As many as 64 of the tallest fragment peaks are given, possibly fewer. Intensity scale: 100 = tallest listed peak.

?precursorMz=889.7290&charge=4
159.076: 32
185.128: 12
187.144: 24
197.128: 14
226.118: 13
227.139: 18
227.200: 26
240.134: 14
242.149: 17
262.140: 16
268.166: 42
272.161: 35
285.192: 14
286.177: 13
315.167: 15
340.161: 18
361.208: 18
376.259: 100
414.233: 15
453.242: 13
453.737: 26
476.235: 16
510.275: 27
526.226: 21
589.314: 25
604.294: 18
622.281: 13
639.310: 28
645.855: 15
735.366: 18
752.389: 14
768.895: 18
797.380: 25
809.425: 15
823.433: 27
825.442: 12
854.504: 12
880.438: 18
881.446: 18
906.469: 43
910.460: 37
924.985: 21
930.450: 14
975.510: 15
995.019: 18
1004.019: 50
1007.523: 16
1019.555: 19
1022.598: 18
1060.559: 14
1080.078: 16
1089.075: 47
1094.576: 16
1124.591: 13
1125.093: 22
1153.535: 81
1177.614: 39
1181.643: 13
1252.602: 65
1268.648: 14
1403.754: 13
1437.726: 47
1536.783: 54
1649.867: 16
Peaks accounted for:
262.140 → y2
361.208 → y3
476.235 → y4
604.294 → y5
880.438 → y7
1153.535 → y10
1252.602 → y11
1437.726 → y12
1536.783 → y13
768.895 → y13^2
1649.867 → y14
825.442 → y14^2
924.985 → y17^2
975.510 → y18^2
1004.019 → y19^2
1060.559 → y20^2
1089.075 → y21^2
1124.591 → y22^2
159.076 → b2
272.161 → b3
797.380 → b8
910.460 → b9
1094.576 → b11
995.019 → y19-H2O^2
1080.078 → y21-H2O^2
1177.614 → b12-H2O
185.128 → int AL
226.118 → int PQ
242.149 → int IQ
268.166 → int LAT-H2O
285.192 → int VK(+57.02)
286.177 → int LAT
526.226 → int PQDNA
639.310 → int PQDNAL
881.446 → y7+i
1125.093 → y22^2+i
Top candidate: SALPQDNALLATLAGLGTGAAIVK(+57.02)VGTDYIQDVDK (confidence 90%)
PTMs: carbamidomethylation on K24 | Intensity explained: 62% | Backbone bonds with an ion: 21 of 34 | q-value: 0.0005

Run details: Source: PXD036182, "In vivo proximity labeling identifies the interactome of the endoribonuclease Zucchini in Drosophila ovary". Origin (species): Drosophila melanogaster. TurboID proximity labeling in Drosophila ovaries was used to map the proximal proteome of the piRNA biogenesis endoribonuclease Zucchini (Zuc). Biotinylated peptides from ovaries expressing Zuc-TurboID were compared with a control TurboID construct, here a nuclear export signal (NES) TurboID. Sample conditions: material: ovary; genotype: transgenic Zucchini-TurboID; treatment: bait: Zucchini-TurboID; extract: streptavidin-enriched biotinylated peptides. For digestion, trypsin was used. Recorded with HCD fragmentation (instrument: Orbitrap Eclipse).